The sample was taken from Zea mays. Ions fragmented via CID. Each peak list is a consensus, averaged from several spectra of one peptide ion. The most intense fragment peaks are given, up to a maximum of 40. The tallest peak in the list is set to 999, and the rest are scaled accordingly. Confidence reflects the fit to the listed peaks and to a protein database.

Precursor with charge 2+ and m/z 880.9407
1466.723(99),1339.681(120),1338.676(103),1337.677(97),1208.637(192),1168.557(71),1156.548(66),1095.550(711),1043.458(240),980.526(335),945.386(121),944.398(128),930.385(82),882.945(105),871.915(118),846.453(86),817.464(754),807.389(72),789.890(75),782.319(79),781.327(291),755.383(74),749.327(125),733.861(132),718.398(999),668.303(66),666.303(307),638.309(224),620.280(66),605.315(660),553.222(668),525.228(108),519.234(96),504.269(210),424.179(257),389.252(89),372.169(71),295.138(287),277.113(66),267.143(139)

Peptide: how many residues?
Peptide length = 14 residues.

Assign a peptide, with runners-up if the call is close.
FFEEIDYVLTDTIR (99%)

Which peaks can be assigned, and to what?
- a2, 267.143
- internal-FE, 277.113
- b2, 295.138
- internal-EEI, 372.169
- b3, 424.179
- y4, 504.269
- internal-FEEI, 519.234
- a4, 525.228
- b4, 553.222
- y5, 605.315
- a5, 638.309
- b5, 666.303
- y6, 718.398
- y12^2, 733.861
- b6, 781.327
- b6 13C, 782.319
- y13^2, 807.389
- y7, 817.464
- p-H2O^2, 871.915
- b7, 944.398
- b7 13C, 945.386
- y8, 980.526
- b8, 1043.458
- y9, 1095.550
- b9, 1156.548
- y10, 1208.637
- y11, 1337.677
- y11 13C, 1338.676
- y11 13C2, 1339.681
- y12, 1466.723

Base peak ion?
You are looking at y6 at m/z 718.398, which corresponds to the last 6 residues (LTDTIR), charge 1+.

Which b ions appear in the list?
b2, b3, b4, b5, b6, b7, b8 and b9.

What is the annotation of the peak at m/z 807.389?
m/z 807.389 represents y13^2, namely the last 13 residues (FEEIDYVLTDTIR), charge 2+.